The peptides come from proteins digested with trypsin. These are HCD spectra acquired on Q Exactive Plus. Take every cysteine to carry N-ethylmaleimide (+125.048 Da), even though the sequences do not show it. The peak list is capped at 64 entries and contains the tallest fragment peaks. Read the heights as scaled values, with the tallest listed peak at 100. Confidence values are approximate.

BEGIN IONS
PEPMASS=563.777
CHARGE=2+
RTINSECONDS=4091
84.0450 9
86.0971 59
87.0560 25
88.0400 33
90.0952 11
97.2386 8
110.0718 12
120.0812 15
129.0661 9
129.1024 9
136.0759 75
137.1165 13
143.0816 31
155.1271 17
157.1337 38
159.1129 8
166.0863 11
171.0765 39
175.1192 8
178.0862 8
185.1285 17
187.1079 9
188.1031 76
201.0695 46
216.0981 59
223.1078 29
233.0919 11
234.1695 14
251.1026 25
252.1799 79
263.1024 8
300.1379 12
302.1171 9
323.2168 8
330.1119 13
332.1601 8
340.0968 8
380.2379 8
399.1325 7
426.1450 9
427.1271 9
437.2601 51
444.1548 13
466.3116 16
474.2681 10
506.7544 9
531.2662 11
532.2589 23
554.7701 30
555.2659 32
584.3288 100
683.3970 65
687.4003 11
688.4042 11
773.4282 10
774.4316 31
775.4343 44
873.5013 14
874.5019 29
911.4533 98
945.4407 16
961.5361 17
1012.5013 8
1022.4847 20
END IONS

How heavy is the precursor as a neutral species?
It is 1125.539 Da, since (m/z − 1.00728) × 2 gives that value.

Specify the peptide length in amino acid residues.
Number of residues: 10.

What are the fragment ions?
155.1271,y1 +K[Label:13C(6)15N(2)]
252.1799,y2 +P
323.2168,y3 +A
380.2379,y4 +G
437.2601,y5 +G
584.3288,y6 +F
683.3970,y7 +V
911.4533,y8 +C
1012.5013,y9 +T
506.7544,y9^2
216.0981,b2 +NT
444.1548,b3 +C
137.1165,y1-H2O
234.1695,y2-H2O
426.1450,b3-H2O
427.1271,b3-NH3
87.0560,a1
188.1031,a2
554.7701,parent-H2O^2
555.2659,parent-NH3^2
129.0661,int GA
302.1171,int TC-CO
330.1119,int TC
120.0812,immonium F

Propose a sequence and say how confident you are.
NTCVFGGAPK[Label:13C(6)15N(2)]
Match confidence: 99%
Alternatives: n/a

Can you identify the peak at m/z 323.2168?
The peak at m/z 323.2168 belongs to y3, i.e. the last 3 residues (APK), charge 1+.

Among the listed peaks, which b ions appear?
b2 and b3.

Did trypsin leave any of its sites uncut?
Zero missed sites.